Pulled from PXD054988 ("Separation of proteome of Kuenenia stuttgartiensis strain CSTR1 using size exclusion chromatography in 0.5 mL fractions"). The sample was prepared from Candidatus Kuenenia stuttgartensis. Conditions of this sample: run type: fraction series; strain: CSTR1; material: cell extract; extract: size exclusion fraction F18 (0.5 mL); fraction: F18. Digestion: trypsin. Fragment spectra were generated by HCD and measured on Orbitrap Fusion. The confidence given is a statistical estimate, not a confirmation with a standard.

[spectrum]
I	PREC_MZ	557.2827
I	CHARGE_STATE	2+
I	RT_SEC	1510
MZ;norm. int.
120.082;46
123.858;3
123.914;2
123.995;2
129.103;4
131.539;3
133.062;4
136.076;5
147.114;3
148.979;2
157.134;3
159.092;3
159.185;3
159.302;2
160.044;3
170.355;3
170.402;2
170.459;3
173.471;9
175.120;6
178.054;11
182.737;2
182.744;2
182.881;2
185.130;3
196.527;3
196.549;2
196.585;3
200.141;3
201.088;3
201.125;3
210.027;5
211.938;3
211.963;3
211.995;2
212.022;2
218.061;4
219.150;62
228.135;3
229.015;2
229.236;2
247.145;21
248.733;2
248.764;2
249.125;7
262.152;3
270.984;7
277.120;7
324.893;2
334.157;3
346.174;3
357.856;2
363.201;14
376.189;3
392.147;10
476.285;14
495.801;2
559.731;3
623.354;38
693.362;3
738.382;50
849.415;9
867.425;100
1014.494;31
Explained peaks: y(1) +R at 175.120; y(2) +S at 262.152; y(3) +T at 363.201; y(4) +I at 476.285; y(5) +F at 623.354; y(6) +D at 738.382; y(7) +E at 867.425; y(8) +F at 1014.494; b(2) +VF at 247.145; b(3) +E at 376.189; y(3)-NH3 at 346.174; y(7)-H2O at 849.415; a(2) at 219.150; int FE-CO at 249.125; int FE at 277.120; int FED at 392.147; immonium F at 120.082
Putative peptide: VFEDFITSR
Match confidence: 99%
Lower-ranked matches: none found
Chemical formula: C51H76N12O16 | Matched intensity: 74% | Organism: Kuenenia stuttgartiensis | Neutral mass: 1112.551 Da | Peptide ends: one end was not made by the enzyme | Residues whose order the peaks leave open: none